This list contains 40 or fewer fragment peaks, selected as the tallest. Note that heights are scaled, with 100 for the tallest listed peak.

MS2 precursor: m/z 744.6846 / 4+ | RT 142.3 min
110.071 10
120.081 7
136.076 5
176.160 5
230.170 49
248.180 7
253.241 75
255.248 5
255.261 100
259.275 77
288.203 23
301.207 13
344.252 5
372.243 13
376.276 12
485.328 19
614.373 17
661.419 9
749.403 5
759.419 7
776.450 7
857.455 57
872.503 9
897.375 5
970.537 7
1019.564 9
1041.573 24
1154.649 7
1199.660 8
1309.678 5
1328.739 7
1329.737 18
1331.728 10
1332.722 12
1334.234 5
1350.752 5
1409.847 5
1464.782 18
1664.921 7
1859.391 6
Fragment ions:
376.276	y1 +K[TMT6plex]
661.419	y3 +RE
776.450	y4 +D
1350.752	y9
1464.782	y10 +N
301.207	b1 +[TMT6plex]-A
372.243	b2 +A
485.328	b3 +L
614.373	b4 +E
857.455	b6 +QD
970.537	b7 +L
1041.573	b8 +A
1154.649	b9 +I
759.419	y4-NH3
872.503	y5-NH3
1019.564	y6-NH3
1329.737	y19-NH3++
344.252	a2
120.081	imm(F)
230.170	intact tag
Proposed peptide: [TMT6plex]-AALEQDLAIK[TMT6plex]NNSIFIDREK[TMT6plex]
Match confidence: very high, 99%
Close rivals: nothing close
Molecular formula: C124[13C]12H226N31[15N]3O39
Calculated mass: 2974.7060 Da
Precursor error: +1.1 ppm
Share of listed intensity explained: 45%
Backbone bonds with an ion: 13 of 19
Measured neutral mass: 2974.709 Da
Residues the ladder does not order: Q5-D6, N12-I16, R18-E19

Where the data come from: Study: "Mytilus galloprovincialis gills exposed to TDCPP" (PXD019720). Species sampled: Mytilus galloprovincialis. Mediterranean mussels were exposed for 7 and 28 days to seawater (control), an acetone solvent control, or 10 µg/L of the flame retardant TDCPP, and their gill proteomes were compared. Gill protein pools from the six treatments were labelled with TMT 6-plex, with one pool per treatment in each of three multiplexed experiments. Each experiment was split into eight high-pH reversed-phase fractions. Experimental condition: run type: fraction series; material: gills; mixed conditions: control, solvent control (acetone) and TDCPP 10 µg/L at 7 and 28 days; extract: high pH reversed-phase peptide fraction; fraction: fraction 6. Protease: trypsin. Data acquired on LTQ Orbitrap Elite.